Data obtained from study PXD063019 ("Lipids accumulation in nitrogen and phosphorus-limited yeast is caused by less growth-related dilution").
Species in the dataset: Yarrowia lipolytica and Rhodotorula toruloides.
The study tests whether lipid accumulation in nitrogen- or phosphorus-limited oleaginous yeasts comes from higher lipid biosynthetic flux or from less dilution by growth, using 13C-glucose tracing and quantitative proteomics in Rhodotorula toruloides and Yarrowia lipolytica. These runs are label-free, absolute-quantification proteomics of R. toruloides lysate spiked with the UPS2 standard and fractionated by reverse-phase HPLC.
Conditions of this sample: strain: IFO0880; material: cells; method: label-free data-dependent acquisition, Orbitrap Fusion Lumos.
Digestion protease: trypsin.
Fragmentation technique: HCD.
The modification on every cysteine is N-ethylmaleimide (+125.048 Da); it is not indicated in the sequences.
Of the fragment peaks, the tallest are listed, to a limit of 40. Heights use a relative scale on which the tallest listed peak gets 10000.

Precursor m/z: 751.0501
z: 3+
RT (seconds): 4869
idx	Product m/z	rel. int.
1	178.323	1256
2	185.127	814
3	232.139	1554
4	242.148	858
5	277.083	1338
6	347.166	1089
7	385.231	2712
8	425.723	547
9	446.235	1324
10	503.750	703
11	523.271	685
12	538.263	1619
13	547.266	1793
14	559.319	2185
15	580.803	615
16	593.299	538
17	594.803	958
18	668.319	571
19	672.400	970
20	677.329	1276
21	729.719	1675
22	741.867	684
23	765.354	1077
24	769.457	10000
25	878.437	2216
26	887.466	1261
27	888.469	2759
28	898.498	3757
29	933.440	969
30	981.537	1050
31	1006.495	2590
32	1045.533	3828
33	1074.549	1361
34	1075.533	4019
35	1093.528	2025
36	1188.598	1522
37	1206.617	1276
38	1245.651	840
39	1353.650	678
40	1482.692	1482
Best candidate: DAELAHQLQSLM(ox)EPLLVDGR (confidence 99%)
Modifications: oxidation on M12; Theoretical neutral mass: 2250.1314 Da; Precursor mass error: -1.3 ppm; Intensity explained: 80%; Bond coverage: 12 of 19; Protein: 28 kDa ribonucleo protein (FGENESH: predicted gene_5.186, A0A0K3CE30); Residues: 125-144; Precursor neutral mass: 2250.128 Da; Order not shown by the fragments: D1-Q7, G19-R20
Peak assignments: 185.127 = LA internal, 232.139 = y_2, 242.148 = QL internal, 277.083 = M(ox)E internal, 347.166 = y_3, 385.231 = y_7++, 446.235 = y_4, 503.750 = b_9++, 523.271 = y_9++, 538.263 = b_10-H2O++, 547.266 = b_10++, 559.319 = y_5, 594.803 = b_11-H2O++, 668.319 = b_12-H2O++, 672.400 = y_6, 677.329 = b_12++, 729.719 = p-CH4SO+++, 765.354 = b_7, 769.457 = y_7, 878.437 = b_8, 898.498 = y_8, 981.537 = y_9-CH4SO, 1006.495 = b_9, 1045.533 = y_9, 1093.528 = b_10, 1188.598 = b_11-H2O, 1206.617 = b_11, 1245.651 = y_11, 1353.650 = b_12, 1482.692 = b_13